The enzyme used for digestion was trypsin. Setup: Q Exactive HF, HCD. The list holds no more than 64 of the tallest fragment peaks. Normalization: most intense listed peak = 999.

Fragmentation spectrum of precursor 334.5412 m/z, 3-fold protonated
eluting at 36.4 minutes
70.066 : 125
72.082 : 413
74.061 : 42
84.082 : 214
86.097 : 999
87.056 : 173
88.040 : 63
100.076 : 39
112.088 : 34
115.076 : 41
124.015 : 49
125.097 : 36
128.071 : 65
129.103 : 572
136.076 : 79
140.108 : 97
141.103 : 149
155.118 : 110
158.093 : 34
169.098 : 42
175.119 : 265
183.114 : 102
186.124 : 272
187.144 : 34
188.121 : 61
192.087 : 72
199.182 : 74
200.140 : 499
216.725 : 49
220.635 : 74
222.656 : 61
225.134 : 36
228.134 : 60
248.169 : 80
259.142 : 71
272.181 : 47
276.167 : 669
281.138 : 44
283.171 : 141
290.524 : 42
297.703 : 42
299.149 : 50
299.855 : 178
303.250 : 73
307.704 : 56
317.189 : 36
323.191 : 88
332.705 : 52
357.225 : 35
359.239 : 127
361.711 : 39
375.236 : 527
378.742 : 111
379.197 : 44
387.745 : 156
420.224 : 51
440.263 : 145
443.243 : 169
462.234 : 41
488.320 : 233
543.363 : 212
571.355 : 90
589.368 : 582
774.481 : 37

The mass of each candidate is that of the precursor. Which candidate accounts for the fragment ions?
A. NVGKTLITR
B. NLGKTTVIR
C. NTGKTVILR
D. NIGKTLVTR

Candidate D: NIGKTLVTR.

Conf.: firm, 99%
Ions assigned:
86.10,immonium L/I
276.17,y(2)
589.37,y(5)
375.24,y(3)
200.14,a(2)
72.08,immonium V
186.12,int. GK
175.12,y(1)
488.32,y(4)
84.08,immonium K-NH3
87.06,a(1)
387.75,y(7)++
359.24,y(6)++
378.74,y(7)-H2O++
571.36,y(5)-H2O
259.14,y(2)-NH3
188.12,y(3)++
228.13,b(2)
74.06,immonium T
774.48,y(7)
357.23,y(3)-H2O
112.09,immonium R-NH3
158.09,y(1)-NH3